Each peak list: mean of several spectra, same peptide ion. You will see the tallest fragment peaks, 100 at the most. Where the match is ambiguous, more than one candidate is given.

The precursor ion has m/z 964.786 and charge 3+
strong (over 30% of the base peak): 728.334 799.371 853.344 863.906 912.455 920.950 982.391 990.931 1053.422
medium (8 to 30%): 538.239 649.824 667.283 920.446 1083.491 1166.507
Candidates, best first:
- IEDAIDAAISWLDANQLAEADEFEDK (high)
Elemental formula: C126H190N30O48
Calculated monoisotopic mass: 2891.3349 Da
Intensity explained: 80%
Marked peaks: 538.239 (y4), 667.283 (y5), 853.344 (y7), 982.391 (y8), 1053.422 (y9), 1166.507 (y10), 990.931 (y17++), 728.334 (b7), 799.371 (b8), 912.455 (b9)

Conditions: In terms of species, the sample is from Zea mays. Fragmented by CID.